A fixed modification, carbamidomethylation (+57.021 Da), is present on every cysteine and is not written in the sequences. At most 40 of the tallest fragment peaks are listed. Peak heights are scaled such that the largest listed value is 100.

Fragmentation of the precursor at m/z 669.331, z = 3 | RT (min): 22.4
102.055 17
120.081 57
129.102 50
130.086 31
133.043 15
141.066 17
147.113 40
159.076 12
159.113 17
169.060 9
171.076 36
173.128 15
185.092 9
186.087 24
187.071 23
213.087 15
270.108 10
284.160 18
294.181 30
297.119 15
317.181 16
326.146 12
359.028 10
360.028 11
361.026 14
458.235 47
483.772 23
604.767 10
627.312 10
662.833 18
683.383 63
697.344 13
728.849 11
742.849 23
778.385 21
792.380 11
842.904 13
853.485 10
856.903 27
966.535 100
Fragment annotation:
  147.113 y1
  294.181 y2
  458.235 b4
  627.312 b12(2+)
  662.833 b13(2+)
  742.849 b14(2+)
  792.380 b15(2+)
  856.903 b16(2+)
  129.102 y1-18
  130.086 y1-17
  159.113 a2
  102.055 imm(E)
  120.081 imm(F)
  133.043 imm(C(cam))
ID: SVRDPERPGTSAACVEFK [fairly high]
Elemental formula: C84H136N26O29S; Theoretical neutral mass: 2004.9687 Da; Matched intensity: 43%; Bonds covered: 7 of 17; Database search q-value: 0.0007; From protein: Cartilage intermediate layer protein 2 (CILP2, Q8IUL8); Protein positions: 977-994; Measured neutral mass: 2004.971 Da

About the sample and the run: The sample originates from Homo sapiens. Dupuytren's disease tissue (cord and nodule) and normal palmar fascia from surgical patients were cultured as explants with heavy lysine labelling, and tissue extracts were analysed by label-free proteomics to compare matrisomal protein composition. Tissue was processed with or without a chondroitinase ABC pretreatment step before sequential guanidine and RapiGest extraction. Conditions of this sample: material: Dupuytren's cord explant tissue; clinical group: Dupuytren's disease. Cleavage enzyme: trypsin. Run on Q Exactive.